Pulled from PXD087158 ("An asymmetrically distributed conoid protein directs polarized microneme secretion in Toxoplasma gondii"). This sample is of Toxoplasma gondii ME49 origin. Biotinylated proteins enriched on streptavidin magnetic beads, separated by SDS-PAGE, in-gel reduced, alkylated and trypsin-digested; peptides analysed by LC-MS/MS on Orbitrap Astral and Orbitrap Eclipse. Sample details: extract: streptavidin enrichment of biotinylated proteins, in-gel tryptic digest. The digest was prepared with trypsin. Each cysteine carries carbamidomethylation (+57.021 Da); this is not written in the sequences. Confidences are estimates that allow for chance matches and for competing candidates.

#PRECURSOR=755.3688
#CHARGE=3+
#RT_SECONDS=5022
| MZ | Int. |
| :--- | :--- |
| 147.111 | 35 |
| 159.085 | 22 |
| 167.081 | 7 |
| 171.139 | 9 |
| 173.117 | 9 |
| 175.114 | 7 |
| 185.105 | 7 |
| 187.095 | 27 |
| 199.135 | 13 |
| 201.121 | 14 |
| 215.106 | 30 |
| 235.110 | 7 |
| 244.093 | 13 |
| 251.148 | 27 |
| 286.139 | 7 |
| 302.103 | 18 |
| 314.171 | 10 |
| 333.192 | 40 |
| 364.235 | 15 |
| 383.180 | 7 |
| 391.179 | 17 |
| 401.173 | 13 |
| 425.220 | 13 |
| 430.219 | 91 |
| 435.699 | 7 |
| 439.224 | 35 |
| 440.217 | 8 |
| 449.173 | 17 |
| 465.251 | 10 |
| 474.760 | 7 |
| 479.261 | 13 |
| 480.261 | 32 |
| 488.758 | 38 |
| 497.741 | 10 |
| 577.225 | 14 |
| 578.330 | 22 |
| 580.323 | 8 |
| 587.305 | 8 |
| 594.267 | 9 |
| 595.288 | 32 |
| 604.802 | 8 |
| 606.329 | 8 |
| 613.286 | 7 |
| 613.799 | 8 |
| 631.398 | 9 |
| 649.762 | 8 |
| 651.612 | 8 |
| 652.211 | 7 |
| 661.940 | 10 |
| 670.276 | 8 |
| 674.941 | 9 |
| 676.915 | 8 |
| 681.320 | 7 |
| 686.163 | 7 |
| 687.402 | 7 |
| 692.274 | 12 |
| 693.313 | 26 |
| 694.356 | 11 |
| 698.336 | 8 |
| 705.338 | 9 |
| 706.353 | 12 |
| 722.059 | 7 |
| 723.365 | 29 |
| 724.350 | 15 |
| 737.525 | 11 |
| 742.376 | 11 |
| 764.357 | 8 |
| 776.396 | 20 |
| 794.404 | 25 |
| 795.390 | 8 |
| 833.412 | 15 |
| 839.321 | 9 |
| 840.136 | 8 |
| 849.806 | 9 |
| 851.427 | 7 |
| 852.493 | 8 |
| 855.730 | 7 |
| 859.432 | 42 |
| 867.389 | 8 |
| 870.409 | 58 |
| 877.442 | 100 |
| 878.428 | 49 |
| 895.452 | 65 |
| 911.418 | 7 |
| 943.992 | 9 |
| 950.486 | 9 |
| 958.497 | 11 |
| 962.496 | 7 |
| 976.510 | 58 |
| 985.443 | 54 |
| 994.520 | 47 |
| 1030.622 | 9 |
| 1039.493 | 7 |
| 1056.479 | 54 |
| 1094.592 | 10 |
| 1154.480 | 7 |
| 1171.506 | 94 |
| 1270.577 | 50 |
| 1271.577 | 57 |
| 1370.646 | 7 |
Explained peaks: y(1) (147.111), y(2) (333.192), y(3) (480.261), y(4) (595.288), y(6) (870.409), y(7) (985.443), y(8) (1056.479), y(9) (1171.506), y(10) (1270.577), b(2) (251.148), b(3) (364.235), b(4) (479.261), b(5) (578.330), b(7) (794.404), b(8) (895.452), b(9) (994.520), y(5)-H2O (705.338), y(9)-NH3 (1154.480), b(7)-H2O (776.396), b(8)-H2O (877.442), b(8)-H2O(2+) (439.224), b(9)-H2O (976.510), b(9)-H2O(2+) (488.758), int. QD (244.093), int. VDA (286.139), int. VVD (314.171), y(10)+i (1271.577)
Proposed peptide: LHIDVDTTVVDADFQDFWK
Match confidence: high, 99%
Modifications: none
Formula: C104H150N24O33
Calculated monoisotopic mass: 2263.0797 Da
Precursor mass error: +2.1 ppm
Bond coverage: 15 of 18
From protein: Splicing factor Cactin (TGME49_244380, S8GPP8)
Order not shown by the fragments: L1-H2, D6-T7, F14-Q15